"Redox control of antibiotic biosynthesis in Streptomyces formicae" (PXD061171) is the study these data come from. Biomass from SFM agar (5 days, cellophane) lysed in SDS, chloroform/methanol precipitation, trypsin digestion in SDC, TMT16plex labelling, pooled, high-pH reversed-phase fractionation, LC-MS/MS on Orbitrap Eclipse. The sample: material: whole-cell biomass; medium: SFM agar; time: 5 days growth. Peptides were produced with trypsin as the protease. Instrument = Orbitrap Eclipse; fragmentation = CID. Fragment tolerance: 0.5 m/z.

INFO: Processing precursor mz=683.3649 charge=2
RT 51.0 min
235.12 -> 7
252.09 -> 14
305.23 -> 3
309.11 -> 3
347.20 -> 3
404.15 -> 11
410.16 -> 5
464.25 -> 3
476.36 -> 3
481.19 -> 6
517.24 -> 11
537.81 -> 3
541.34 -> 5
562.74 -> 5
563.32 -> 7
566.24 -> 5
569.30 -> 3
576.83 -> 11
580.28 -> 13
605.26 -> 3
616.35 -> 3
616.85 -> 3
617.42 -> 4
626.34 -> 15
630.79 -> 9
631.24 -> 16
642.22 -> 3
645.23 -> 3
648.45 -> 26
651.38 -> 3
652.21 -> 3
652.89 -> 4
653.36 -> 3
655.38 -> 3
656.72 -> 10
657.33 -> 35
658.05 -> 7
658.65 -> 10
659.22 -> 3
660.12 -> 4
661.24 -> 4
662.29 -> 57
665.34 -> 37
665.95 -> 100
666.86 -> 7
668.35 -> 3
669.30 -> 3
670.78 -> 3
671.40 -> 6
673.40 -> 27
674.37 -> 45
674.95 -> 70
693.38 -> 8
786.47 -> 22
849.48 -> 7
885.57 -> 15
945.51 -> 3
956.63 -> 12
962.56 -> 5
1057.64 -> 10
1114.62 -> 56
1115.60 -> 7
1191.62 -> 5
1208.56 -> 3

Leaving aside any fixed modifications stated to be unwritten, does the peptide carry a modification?
None to report.

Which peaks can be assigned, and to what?
347.20 = y_3 +GDR, 404.15 = y_4 +G, 517.24 = y_5 +I, 616.35 = y_6 +V, 673.40 = y_7 +G, 786.47 = y_8 +I, 885.57 = y_9 +V, 956.63 = y_10 +A, 1057.64 = y_11 +T, 1114.62 = y_12 +G, 626.34 = y_13(2+) +H, 252.09 = b_2 +NH, 309.11 = b_3 +G, 410.16 = b_4 +T, 481.19 = b_5 +A, 580.28 = b_6 +V, 693.38 = b_7 +I, 849.48 = b_9 +GV, 962.56 = b_10 +I, 1191.62 = b_13 +GGD, 655.38 = y_7-H2O, 235.12 = b_2-NH3, 464.25 = b_5-NH3, 563.32 = b_6-NH3, 945.51 = b_10-NH3, 665.34 = a_7, 674.37 = precursor-H2O(2+), 1115.60 = y_12 M+1

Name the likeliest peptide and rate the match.
1. NHGTAVIGVIGGDR [99%]

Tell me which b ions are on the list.
b2, b3, b4, b5, b6, b7, b9, b10 and b13.

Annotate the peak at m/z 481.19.
At m/z 481.19: b_5, corresponding to the first 5 residues (NHGTA), charge 1+.

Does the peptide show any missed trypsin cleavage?
None were missed.

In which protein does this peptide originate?
Putative serine protease (KY5_1493, A0A291Q463), residues 230 to 243.